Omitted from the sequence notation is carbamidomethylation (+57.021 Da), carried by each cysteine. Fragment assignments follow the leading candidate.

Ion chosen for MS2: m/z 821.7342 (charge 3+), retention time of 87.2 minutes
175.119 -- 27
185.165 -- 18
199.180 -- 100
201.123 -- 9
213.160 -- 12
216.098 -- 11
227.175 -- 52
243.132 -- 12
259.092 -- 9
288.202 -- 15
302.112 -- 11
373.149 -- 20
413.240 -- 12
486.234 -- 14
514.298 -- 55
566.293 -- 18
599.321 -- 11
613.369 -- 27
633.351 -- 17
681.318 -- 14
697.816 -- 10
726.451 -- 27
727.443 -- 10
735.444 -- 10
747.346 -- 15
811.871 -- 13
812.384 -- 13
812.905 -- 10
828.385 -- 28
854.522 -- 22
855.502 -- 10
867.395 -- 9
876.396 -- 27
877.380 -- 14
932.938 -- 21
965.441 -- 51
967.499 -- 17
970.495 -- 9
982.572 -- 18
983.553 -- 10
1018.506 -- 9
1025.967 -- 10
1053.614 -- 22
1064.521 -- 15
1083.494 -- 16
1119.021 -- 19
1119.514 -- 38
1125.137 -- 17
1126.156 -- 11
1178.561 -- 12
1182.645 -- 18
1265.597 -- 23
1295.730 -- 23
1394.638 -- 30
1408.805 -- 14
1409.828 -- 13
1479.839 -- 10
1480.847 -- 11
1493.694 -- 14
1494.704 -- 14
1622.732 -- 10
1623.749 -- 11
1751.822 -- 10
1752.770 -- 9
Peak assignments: y1 175.12; a2 199.18; b2 227.18; internal-LE 243.13; internal-EE 259.09; internal-DW 302.11; internal-ADW 373.15; b4 413.24; internal-IADW 486.23; y4 566.29; b5 599.32; y5 681.32; y11++ 697.82; y12++ 747.35; y13++ 811.87; y6 828.39; y14-H2O++ 867.40; y14++ 876.40; y15++ 932.94; y7 965.44; b8 970.50; y16++ 1025.97; y8 1064.52; y17++ 1083.49; y18++ 1119.02; y18++ M+1 1119.51; y9 1178.56; y10 1265.60; y11 1394.64; y12 1493.69; y12 M+1 1494.70; y13 1622.73; y14 1751.82
Proposed peptide: LIADWLEEVESNVHFDEVYR
Match probability: 99%
Calculated mass: 2462.1754 Da | Matched intensity: 58% | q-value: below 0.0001

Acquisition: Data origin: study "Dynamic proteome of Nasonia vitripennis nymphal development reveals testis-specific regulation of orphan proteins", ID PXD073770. Source organism: Nasonia vitripennis. Digestion protease: trypsin. Instrument of acquisition: Q Exactive HF.